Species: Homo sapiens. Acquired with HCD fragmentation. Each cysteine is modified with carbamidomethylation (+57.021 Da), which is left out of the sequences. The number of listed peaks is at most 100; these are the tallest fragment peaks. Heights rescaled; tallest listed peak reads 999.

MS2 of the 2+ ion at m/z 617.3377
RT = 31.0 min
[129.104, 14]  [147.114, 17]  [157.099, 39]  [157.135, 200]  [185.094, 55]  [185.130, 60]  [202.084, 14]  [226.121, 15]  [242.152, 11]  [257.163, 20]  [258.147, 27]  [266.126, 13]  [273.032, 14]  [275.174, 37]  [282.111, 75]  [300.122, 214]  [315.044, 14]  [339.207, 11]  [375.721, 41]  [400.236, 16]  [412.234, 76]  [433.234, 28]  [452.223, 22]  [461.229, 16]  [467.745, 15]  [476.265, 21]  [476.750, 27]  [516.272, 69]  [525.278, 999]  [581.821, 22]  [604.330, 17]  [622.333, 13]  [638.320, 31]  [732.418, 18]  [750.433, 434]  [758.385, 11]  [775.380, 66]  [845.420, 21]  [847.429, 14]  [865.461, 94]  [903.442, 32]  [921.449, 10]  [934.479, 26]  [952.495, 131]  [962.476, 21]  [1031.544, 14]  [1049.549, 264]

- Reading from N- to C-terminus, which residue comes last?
  K (lysine).

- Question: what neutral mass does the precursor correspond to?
  1232.661 Da, i.e. (m/z − 1.00728) × 2.

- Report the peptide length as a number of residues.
  A total of 11 residues.

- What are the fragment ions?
  y9 2+: 525.278
y6: 750.433
y9: 1049.549
int PSD: 300.122
a2: 157.135
y8: 952.495
y7: 865.461
y3: 412.234
int PSD-H2O: 282.111
y9-H2O 2+: 516.272
b2: 185.130
int PS: 185.094
y6 2+: 375.721
int PS-CO: 157.099
y2: 275.174
int PSDPQL: 638.320
y7 2+: 433.234
y2-NH3: 258.147
y8 2+: 476.750
y8-H2O: 934.479
y10 2+: 581.821
int PQLH: 476.265
y2-H2O: 257.163
int PQLHQ: 604.330
y1: 147.114
y8-H2O 2+: 467.745
int PQ: 226.121
y9-H2O: 1031.544
y1-H2O: 129.104
int HQ: 266.126
int QL: 242.152
int PQL: 339.207

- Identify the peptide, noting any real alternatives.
  ALPSDPQLHQK
Match confidence: firm, 99%

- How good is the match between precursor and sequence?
  The theoretical value, m/z 617.3329, yields a relative error of +7.7 ppm.

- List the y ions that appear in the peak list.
  y1, y2, y3, y6, y7, y8, y9 and y10.

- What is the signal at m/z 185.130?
  The ion b2 gives the peak at m/z 185.130; it corresponds to the first 2 residues (AL), charge 1+.